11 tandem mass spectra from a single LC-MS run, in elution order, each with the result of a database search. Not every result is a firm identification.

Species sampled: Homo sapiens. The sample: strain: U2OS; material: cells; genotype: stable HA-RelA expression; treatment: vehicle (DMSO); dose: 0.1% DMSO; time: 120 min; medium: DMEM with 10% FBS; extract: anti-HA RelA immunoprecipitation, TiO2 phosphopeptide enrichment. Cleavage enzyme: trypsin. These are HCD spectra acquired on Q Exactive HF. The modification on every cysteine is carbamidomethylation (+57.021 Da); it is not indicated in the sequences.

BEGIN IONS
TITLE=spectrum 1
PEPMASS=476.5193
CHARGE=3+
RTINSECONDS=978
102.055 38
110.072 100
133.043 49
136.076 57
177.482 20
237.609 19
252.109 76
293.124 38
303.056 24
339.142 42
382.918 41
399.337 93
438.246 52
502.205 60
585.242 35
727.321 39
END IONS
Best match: HNSYTCEAT(+79.97)HK
Certainty: 95%
Also possible: nothing close
PTMs: phosphorylation on T9
Monoisotopic mass: 1426.5337 Da
Residues the ladder does not order: H1-N2, T5-K11
Ion assignments:
immonium E: 102.055
immonium H: 110.072
immonium C(cam): 133.043
immonium Y: 136.076
b2: 252.109
b5-H2O++: 293.124
b3: 339.142
y4-H3PO4: 438.246
b4: 502.205
b5-H2O: 585.242
y6-H3PO4: 727.321

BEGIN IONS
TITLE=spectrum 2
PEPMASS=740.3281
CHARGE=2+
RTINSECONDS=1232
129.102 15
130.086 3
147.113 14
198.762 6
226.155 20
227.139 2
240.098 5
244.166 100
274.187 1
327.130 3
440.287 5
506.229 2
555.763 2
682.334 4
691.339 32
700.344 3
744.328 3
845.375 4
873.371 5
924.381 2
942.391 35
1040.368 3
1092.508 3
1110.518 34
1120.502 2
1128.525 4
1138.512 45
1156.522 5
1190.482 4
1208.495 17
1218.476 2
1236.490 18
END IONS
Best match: (-17.03)-QQSSSSRES(+79.97)PVPK
Certainty: 99%
Also possible: nothing close
PTMs: cyclisation to pyroglutamate on the N-terminus and phosphorylation on S9
Monoisotopic mass: 1478.6403 Da
Residues the ladder does not order: Q1-Q2, S4-R7, P10-V11
Ion assignments:
y1-H2O: 129.102
y1-NH3: 130.086
y1: 147.113
y2-H2O: 226.155
y2-NH3: 227.139
b2: 240.098
y2: 244.166
b3: 327.130
y4: 440.287
p-H3PO4++: 691.339
b7: 744.328
a8: 845.375
b8: 873.371
b9-H3PO4: 942.391
b9: 1040.368
b11-H3PO4: 1138.512
a11: 1208.495
b11-H2O: 1218.476
b11: 1236.490

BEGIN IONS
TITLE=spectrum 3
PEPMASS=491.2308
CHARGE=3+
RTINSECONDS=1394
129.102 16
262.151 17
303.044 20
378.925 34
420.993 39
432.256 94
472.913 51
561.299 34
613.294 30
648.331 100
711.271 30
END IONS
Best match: AKS(+79.97)TQDLSEGISR
Certainty: 60%
Also possible: AKST(+79.97)QDLSEGISR (confidence 25%)
Positional isomers that this scan does not fully resolve.
Ion assignments (best match):
y2: 262.151
y4: 432.256
y5: 561.299
b6-H3PO4: 613.294
y6: 648.331
b6: 711.271

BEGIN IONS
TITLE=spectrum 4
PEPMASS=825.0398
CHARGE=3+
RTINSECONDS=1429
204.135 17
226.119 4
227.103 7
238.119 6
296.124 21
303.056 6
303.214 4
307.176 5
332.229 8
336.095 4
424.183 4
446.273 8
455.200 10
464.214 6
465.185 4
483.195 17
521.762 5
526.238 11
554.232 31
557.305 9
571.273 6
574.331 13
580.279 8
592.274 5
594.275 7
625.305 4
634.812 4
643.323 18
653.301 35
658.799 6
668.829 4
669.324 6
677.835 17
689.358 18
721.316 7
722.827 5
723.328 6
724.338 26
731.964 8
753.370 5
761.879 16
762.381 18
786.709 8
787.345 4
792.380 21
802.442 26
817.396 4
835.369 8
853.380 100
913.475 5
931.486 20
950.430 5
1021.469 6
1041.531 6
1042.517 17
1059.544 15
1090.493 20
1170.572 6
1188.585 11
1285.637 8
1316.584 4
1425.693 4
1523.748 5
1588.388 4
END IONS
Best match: SGGSGHAVAEPAS(+79.97)PEQELDQNKGK
Certainty: 99%
Also possible: nothing close
PTMs: phosphorylation on S13
Monoisotopic mass: 2472.0918 Da
Residues the ladder does not order: S1-H6, G23-K24
Ion assignments:
y2: 204.135
int EP: 227.103
y3: 332.229
int PAS(+79.97): 336.095
y4: 446.273
a6: 455.200
b6-H2O: 465.185
b6: 483.195
y9-NH3++: 521.762
a7: 526.238
b7: 554.232
y5-NH3: 557.305
y5: 574.331
b14-H3PO4++: 594.275
a8: 625.305
y11-NH3++: 634.812
y11++: 643.323
b8: 653.301
b15-H3PO4++: 658.799
y12-H3PO4++: 677.835
y6: 689.358
b16-H3PO4++: 722.827
b16-H3PO4++ isotope: 723.328
b9: 724.338
y14-H3PO4++: 761.879
y14-H3PO4++ isotope: 762.381
b17-H3PO4++: 787.345
p-H3PO4+++: 792.380
y7: 802.442
b10-H2O: 835.369
b10: 853.380
y8-H2O: 913.475
y8: 931.486
b11: 950.430
b12: 1021.469
y9-H2O: 1041.531
y9-NH3: 1042.517
y9: 1059.544
b13-H3PO4: 1090.493
y10-H2O: 1170.572
y10: 1188.585
y11: 1285.637
b15-H3PO4: 1316.584
y13-H3PO4: 1425.693

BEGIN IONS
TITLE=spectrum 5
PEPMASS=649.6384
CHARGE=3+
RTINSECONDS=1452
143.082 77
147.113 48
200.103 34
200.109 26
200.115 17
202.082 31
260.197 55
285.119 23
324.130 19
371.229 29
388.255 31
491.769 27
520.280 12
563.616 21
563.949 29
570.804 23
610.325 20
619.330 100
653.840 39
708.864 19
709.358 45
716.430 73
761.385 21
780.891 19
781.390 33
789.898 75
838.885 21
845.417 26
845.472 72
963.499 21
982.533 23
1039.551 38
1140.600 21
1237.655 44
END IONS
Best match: AAQGSQS(+79.97)PTGHEGGTIQLK
Certainty: 98%
Also possible: nothing close
PTMs: phosphorylation on S7
Monoisotopic mass: 1945.8895 Da
Residues the ladder does not order: G4-S7, G13-I16
Ion assignments:
b2: 143.082
y1: 147.113
int AQ: 200.103
y2: 260.197
int GHE: 324.130
y3-NH3: 371.229
y3: 388.255
y9++: 491.769
y10++: 520.280
y11++: 570.804
y12-H2O++: 610.325
y12++: 619.330
y13-H3PO4++: 653.840
y7: 716.430
y15-H3PO4++: 761.385
y16-H3PO4++: 789.898
y16++: 838.885
y8: 845.472
y9: 982.533
y10: 1039.551
y11: 1140.600
y12: 1237.655

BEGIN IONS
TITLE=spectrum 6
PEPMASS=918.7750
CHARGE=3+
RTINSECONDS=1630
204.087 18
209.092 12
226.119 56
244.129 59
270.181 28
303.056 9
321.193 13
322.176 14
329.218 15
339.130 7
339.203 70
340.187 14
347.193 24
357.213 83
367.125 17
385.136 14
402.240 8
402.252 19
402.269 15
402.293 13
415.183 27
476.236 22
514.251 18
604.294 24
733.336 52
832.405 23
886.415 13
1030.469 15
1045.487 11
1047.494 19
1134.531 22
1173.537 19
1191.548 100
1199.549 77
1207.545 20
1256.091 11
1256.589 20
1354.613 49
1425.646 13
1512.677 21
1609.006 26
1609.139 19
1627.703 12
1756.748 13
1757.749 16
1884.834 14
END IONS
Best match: DKLPSTEVKEDSAYGSQSVEQEAEK
Certainty: 99%
Also possible: nothing close
PTMs: none
Monoisotopic mass: 2753.2879 Da
Residues the ladder does not order: D1-K2, P4-V8, Q17-S18, A23-K25
Ion assignments:
b2-H2O: 226.119
b2: 244.129
a3: 329.218
b3-H2O: 339.203
b3-NH3: 340.187
y3: 347.193
b3: 357.213
int PSTE: 415.183
y4: 476.236
int PSTEV: 514.251
y5: 604.294
y6: 733.336
y7: 832.405
y9-NH3: 1030.469
y9: 1047.494
y10: 1134.531
y11-H2O: 1173.537
y11: 1191.548
y22++: 1199.549
y23++: 1256.091
y23++ isotope: 1256.589
y12: 1354.613
y13: 1425.646
y14: 1512.677
y15: 1627.703
y16: 1756.748
y16 isotope: 1757.749
y17: 1884.834

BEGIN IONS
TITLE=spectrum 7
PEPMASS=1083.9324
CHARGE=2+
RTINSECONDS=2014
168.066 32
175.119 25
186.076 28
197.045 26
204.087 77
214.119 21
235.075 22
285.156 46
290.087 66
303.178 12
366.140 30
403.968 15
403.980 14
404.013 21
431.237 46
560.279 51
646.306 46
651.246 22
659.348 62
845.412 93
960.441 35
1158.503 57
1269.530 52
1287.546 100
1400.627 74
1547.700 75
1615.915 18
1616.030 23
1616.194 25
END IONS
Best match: ASM(+15.99)SEFLES(+79.97)EDGEVEQQR
Certainty: 99%
Also possible: nothing close
PTMs: oxidation on M3 and phosphorylation on S9
Monoisotopic mass: 2165.8460 Da
Residues the ladder does not order: A1-E10, G12-E13
Ion assignments:
y1: 175.119
int SM(+15.99): 235.075
y2: 303.178
y3: 431.237
y4: 560.279
b6-H2O: 651.246
y5: 659.348
y7: 845.412
y8: 960.441
y10-H3PO4: 1158.503
y11-H3PO4: 1287.546
y12-H3PO4: 1400.627
y13-H3PO4: 1547.700

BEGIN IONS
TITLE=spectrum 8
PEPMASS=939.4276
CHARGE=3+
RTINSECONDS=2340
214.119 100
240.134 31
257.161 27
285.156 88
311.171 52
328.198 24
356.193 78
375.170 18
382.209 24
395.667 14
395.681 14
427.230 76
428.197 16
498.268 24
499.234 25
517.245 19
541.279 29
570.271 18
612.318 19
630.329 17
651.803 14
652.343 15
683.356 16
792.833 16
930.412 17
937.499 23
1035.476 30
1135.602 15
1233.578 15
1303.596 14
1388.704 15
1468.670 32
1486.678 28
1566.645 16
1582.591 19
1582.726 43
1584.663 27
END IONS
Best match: QINANFDLRTSQS(+79.97)VLAMLAY(+79.97)NMR
Certainty: 30%
Also possible: QINANFDLRTS(+79.97)QS(+79.97)VLAMLAYNMR (confidence 10%); QINANFDLRTS(+79.97)QSVLAMLAY(+79.97)NMR (confidence 10%); anything else (confidence 50%)
Positional isomers that this scan does not fully resolve.
Ion assignments (best match):
a3: 328.198
b3: 356.193
b4: 427.230
b5: 541.279
b12: 1388.704

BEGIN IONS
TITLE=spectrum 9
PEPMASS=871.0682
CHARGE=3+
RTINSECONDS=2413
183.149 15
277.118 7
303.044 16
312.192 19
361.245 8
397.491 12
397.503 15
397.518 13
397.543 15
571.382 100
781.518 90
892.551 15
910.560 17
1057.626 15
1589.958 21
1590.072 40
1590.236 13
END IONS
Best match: T(+79.97)PESVHASDSSSDSSFEPIPLTIK
Certainty: 20%
Also possible: TPESVHAS(+79.97)DSSSDSSFEPIPLTIK (confidence 5%); TPESVHASDS(+79.97)SSDSSFEPIPLTIK (confidence 5%); TPESVHASDSS(+79.97)SDSSFEPIPLTIK (confidence 5%); anything else (confidence 65%)
Positional isomers that this scan does not fully resolve.
Ion assignments (best match):
int FE: 277.118
int PLT: 312.192
y3: 361.245
y5: 571.382
y7: 781.518
y8-H2O: 892.551
y8: 910.560
y9: 1057.626

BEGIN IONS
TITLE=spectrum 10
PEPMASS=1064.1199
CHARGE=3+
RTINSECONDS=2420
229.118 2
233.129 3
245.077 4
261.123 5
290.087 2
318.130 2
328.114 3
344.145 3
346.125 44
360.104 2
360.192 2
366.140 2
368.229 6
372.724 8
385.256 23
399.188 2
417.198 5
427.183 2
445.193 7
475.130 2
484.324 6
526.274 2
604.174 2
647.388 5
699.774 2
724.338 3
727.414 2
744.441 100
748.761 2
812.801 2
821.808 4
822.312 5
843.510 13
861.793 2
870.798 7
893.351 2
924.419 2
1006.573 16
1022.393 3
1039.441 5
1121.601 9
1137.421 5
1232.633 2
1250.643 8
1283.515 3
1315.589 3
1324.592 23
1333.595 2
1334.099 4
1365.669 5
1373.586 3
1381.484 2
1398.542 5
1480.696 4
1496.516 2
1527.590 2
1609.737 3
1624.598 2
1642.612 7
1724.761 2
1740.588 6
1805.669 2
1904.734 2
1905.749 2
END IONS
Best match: TDEVPAGGSRS(+79.97)EAEDEDDEDYVPYVPLR
Certainty: 55%
Also possible: TDEVPAGGS(+79.97)RSEAEDEDDEDYVPYVPLR (confidence 45%)
Positional isomers that this scan does not fully resolve.
Ion assignments (best match):
int EV: 229.118
int PY-CO: 233.129
int DE: 245.077
int PY: 261.123
a3: 318.130
b3-H2O: 328.114
int DEV: 344.145
b3: 346.125
int DED: 360.104
int YVP: 360.192
y3-NH3: 368.229
y6++: 372.724
y3: 385.256
a4: 417.198
b4-H2O: 427.183
b4: 445.193
int DEDD: 475.130
y4: 484.324
int PAGGSR: 526.274
y5: 647.388
y6-NH3: 727.414
y6: 744.441
y7: 843.510
y8: 1006.573
y9: 1121.601
y10-H2O: 1232.633
y10: 1250.643
y24-H3PO4++: 1324.592
y11: 1365.669
y24++: 1373.586
y12: 1480.696
y13: 1609.737
y14: 1724.761

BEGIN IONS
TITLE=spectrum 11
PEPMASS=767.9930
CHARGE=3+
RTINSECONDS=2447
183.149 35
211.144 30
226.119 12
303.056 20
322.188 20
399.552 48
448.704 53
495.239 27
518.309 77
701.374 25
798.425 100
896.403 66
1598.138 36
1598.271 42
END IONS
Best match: LPPQSSGVDTS(+79.97)PCPNS(+79.97)PVFR
Certainty: 55%
Also possible: LPPQSSGVDT(+79.97)SPCPNS(+79.97)PVFR (confidence 15%); LPPQS(+79.97)SGVDTSPCPNS(+79.97)PVFR (confidence 10%); LPPQSS(+79.97)GVDTSPCPNS(+79.97)PVFR (confidence 10%)
Positional isomers that this scan does not fully resolve.
Ion assignments (best match):
a2: 183.149
b2: 211.144
int PQ: 226.119
y2: 322.188
y7++: 448.704
y4: 518.309
y6-H3PO4: 701.374
y7-H3PO4: 798.425
y7: 896.403